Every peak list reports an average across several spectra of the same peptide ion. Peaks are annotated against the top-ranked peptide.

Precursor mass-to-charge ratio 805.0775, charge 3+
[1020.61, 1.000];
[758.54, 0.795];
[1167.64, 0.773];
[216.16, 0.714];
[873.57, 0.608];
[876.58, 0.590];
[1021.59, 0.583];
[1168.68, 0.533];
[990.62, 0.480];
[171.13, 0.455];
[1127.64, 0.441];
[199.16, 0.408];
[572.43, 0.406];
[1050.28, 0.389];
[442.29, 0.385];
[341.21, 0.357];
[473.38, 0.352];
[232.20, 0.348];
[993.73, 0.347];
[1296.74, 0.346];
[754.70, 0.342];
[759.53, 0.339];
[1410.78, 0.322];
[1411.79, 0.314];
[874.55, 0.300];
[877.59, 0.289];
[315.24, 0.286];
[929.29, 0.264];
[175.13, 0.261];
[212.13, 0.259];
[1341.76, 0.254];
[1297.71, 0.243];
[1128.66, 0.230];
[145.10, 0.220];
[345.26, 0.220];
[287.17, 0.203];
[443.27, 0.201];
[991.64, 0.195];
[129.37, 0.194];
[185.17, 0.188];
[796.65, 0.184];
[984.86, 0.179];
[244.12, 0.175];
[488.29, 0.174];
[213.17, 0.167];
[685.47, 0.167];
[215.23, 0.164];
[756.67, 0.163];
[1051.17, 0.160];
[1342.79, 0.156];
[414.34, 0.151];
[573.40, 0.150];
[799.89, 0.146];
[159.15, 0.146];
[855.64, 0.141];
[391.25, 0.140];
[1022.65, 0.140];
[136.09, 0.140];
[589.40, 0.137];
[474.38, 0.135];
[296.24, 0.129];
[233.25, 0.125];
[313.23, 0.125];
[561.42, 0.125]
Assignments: y1+ 175.13, y7+ 876.58, y8+ 990.62, y9+ 1127.64, y11+ 1341.76, y13++ 756.67, y16++ 929.29, y17++ 993.73, y18++ 1050.28, b2+ 145.10, b3+ 216.16, b4+ 315.24, y15-H2O++ 855.64, y7+ isotope 877.59, y8+ isotope 991.64, y9+ isotope 1128.66, y11+ isotope 1342.79
Putative peptide: SGAVLEEESGITLHNPMVNLFR [secure]
PTMs: none | Theoretical neutral mass: 2412.2107 Da | Backbone bonds with an ion: 11 of 21

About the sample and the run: Sample organism: Zea mays. Fragmented by HCD. Fragment m/z values are accurate only to about 0.5.